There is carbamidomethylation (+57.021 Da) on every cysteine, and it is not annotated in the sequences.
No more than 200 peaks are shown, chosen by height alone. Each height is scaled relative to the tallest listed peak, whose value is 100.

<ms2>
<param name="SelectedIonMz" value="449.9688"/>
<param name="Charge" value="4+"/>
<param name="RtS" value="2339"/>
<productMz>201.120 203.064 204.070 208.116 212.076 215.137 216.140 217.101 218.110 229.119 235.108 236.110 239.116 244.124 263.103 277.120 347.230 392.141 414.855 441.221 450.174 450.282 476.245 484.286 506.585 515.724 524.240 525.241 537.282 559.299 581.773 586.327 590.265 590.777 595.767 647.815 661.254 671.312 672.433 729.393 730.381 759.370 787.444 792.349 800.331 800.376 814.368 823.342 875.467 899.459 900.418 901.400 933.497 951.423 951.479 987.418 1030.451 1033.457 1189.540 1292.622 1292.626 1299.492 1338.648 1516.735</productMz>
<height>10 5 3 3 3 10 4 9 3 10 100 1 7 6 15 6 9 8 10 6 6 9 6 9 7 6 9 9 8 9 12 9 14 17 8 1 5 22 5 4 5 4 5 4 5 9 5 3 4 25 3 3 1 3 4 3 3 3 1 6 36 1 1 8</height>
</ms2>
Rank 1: DFEIINNHDNTHTVK [probable, 90%]
PTMs: none | Chemical formula: C77H117N23O27 | Monoisotopic mass: 1795.8489 Da | Error: -1.6 ppm | Matched intensity: 41% | Residues the ladder does not order: D1-F2, I5-N7, H8-T11, T13-K15
Interpreted peaks:
m/z 235.11: a2
m/z 1292.63: y11
m/z 263.10: b2
m/z 581.77: y10-17^2
m/z 484.29: y4
m/z 347.23: y3
m/z 1516.74: y13-18
m/z 392.14: b3
m/z 239.12: internal TH
m/z 476.25: y8^2
m/z 277.12: internal FE
m/z 759.37: y13-17^2
m/z 951.48: y8
m/z 236.11: a2 13C

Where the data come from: The sample was obtained from Oncorhynchus mykiss. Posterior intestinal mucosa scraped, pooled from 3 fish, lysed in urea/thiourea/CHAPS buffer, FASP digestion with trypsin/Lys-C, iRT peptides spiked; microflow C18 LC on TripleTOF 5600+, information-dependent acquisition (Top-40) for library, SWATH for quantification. Sample conditions: material: posterior intestinal mucosa; treatment: mock exposure (sterile tryptic soya broth); time: 3 days post exposure; extract: FASP tryptic digest. Enzyme: trypsin. Spectrometer: TripleTOF 5600.